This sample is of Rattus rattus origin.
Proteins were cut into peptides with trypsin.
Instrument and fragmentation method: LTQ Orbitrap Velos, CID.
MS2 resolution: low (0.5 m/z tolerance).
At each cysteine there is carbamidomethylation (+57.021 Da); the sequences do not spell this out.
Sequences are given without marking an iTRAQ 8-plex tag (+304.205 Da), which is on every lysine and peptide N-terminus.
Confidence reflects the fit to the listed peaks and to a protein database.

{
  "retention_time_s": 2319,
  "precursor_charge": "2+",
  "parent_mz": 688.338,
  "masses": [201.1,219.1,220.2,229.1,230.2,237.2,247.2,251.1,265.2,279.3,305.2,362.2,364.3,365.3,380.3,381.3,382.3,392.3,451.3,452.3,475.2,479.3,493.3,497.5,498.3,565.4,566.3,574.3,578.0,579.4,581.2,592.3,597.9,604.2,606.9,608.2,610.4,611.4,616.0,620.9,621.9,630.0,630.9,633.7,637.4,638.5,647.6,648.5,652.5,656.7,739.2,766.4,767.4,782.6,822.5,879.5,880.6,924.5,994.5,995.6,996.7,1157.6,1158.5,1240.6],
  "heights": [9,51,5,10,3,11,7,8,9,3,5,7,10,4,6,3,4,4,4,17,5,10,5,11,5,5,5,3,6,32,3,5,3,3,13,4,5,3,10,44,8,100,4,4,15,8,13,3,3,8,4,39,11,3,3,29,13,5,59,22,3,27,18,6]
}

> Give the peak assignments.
{"y_2 +TV": 219.1, "y_3 +Y": 382.3, "y_5 +LD": 610.4, "y_8 +NAE": 924.5, "b_1 +M(+15.99)": 452.3, "b_2 +N": 566.3, "b_3 +A": 637.4, "b_4 +E": 766.4, "b_5 +L": 879.5, "b_6 +D": 994.5, "b_7 +Y": 1157.6, "y_2-H2O": 201.1, "y_3-H2O": 364.3, "y_4-H2O": 479.3, "y_5-H2O": 592.3, "b_8-H2O": 1240.6, "b_3 isotope": 638.5, "b_4 isotope": 767.4, "b_5 isotope": 880.6, "b_6 isotope": 995.6, "b_7 isotope": 1158.5}

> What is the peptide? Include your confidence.
M(+15.99)NAELDYTV 0.99

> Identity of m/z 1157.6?
m/z 1157.6 is identified as b_7, representing the first 7 residues (MNAELDY), charge 1+.

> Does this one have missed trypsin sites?
None.

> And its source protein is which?
Glycolipid transfer protein (GLTP, B0BNM9, Rattus norvegicus), residues 201 to 209.

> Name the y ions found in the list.
y2, y3, y5 and y8.